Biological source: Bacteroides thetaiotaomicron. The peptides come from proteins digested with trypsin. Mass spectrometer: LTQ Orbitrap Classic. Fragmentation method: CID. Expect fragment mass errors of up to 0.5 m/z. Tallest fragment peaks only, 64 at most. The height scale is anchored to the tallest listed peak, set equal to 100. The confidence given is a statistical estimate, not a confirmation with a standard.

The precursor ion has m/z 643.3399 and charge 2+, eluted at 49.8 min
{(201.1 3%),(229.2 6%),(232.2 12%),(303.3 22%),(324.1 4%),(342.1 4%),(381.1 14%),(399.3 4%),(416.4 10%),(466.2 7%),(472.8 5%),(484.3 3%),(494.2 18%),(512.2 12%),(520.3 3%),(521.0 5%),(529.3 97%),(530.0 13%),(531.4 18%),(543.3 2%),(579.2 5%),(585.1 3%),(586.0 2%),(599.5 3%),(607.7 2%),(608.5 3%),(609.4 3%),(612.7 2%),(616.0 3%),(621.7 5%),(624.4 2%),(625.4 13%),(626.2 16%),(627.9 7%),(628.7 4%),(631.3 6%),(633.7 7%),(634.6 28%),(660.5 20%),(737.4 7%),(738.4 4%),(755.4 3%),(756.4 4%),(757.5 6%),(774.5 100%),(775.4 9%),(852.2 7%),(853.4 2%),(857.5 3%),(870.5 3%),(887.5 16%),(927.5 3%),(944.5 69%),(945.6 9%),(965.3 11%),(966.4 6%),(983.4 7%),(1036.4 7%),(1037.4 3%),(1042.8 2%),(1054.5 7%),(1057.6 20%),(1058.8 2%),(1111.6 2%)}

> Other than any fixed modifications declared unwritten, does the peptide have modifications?
None.

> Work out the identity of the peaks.
232.2 y2 +GR; 303.3 y3 +A; 416.4 y4 +I; 531.4 y5 +D; 660.5 y6 +E; 774.5 y7 +N; 887.5 y8 +L; 944.5 y9 +G; 472.8 y9^2+; 1057.6 y10 +I; 529.3 y10^2+; 229.2 b2 +EV; 512.2 b5 +IGL; 755.4 b7 +NE; 983.4 b9 +DI; 1111.6 b11 +AG; 756.4 y7-18; 757.5 y7-17; 927.5 y9-17; 608.5 b6-18; 609.4 b6-17; 737.4 b7-18; 634.6 precursor-18^2+; 775.4 y7 isotope; 945.6 y9 isotope; 1058.8 y10 isotope

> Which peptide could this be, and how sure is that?
- EVIGLNEDIAGR 99%

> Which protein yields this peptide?
Hypoxanthine phosphoribosyltransferase (hpt, A0A0N7IAL7), residues 85 to 96.

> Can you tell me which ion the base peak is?
Ion y7 is the peak at m/z 774.5: the last 7 residues (NEDIAGR), charge 1+.

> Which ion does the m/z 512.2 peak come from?
The ion at m/z 512.2 is b5, corresponding to the first 5 residues (EVIGL), charge 1+.

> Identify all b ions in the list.
b2, b5, b7, b9 and b11.